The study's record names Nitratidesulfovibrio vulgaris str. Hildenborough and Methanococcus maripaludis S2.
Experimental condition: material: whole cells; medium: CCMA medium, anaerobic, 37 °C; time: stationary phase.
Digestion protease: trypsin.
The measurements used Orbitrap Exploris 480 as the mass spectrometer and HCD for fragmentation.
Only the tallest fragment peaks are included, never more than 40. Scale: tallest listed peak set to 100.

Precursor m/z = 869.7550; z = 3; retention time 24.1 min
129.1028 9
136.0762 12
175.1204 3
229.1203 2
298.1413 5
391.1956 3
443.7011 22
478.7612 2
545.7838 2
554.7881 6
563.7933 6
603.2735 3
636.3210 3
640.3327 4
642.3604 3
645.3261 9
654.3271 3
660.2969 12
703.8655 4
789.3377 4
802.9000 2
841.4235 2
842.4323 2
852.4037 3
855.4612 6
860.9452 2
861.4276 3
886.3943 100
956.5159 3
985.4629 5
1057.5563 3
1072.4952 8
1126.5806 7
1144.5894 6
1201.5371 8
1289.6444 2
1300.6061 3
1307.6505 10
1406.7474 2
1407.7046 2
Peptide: KALEEAGGVTTSYVESVPEGPDSER, probability 99%
Formula: C110H175N29O44
Calculated monoisotopic mass: 2606.2348 Da
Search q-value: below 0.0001
Protein's organism: Nitratidesulfovibrio vulgaris
Neutral mass: 2606.243 Da
Labelled peaks: 136.08 = Imm-Y; 175.12 = y1+; 229.12 = VE internal; 391.20 = y3+; 443.70 = y8++; 478.76 = b10++; 563.79 = b12-H2O++; 603.27 = y5+; 645.33 = b13-H2O++; 654.33 = b13++; 660.30 = y6+; 703.87 = b14++; 789.34 = y7+; 802.90 = b16-H2O++; 855.46 = b9+; 886.39 = y8+; 956.52 = b10+; 985.46 = y9+; 1057.56 = b11+; 1072.50 = y10+; 1126.58 = b12-H2O+; 1144.59 = b12+; 1201.54 = y11+; 1289.64 = b13-H2O+; 1300.61 = y12+; 1307.65 = b13+